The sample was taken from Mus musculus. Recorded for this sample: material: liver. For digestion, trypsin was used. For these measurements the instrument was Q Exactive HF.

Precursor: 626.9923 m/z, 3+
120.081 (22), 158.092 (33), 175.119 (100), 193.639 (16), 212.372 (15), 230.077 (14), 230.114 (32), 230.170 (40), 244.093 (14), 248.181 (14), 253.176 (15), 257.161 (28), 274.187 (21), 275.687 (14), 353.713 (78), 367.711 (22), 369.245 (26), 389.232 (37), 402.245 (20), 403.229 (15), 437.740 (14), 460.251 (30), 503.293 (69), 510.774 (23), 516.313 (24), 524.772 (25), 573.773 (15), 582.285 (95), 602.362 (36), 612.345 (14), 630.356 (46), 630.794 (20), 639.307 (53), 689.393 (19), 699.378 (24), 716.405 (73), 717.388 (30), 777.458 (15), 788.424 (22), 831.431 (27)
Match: (+229.16)-RFNSANEDNVTQVR
Match confidence: 0.99
Modifications: a TMT 6/10/11-plex tag on the N-terminus; Share of listed intensity explained: 77%; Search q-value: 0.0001; From protein: Catalase (Cat, P24270); Location: 431-444; Organism: Mus musculus; Observed mass: 1877.955 Da; Stretches of unproven order: F2-S4
Labelled peaks:
120.081 22 F immonium
158.092 33 y(1)-NH3
175.119 100 y(1)
193.639 16 b(1)(2+)
212.372 15 ?
230.077 14 internal-DN
230.114 32 internal-TQ
230.170 40 cleaved tag
244.093 14 internal-NE
248.181 14 ?
253.176 15 ?
257.161 28 y(2)-NH3
274.187 21 y(2)
275.687 14 ?
353.713 78 ?
367.711 22 b(4)(2+)
369.245 26 ?
389.232 37 ?
402.245 20 y(3)
403.229 15 b(5)(2+)
437.740 14 ?
460.251 30 b(6)(2+)
503.293 69 y(4)
510.774 23 ?
516.313 24 b(2)-NH3
524.772 25 b(7)(2+)
573.773 15 b(8)-NH3(2+)
582.285 95 b(8)(2+)
602.362 36 y(5)
612.345 14 ?
630.356 46 b(3)-NH3
630.794 20 b(9)-NH3(2+)
639.307 53 b(9)(2+)
689.393 19 ?
699.378 24 y(6)-NH3
716.405 73 y(6)
717.388 30 b(4)-NH3
777.458 15 ?
788.424 22 b(5)-NH3
831.431 27 y(7)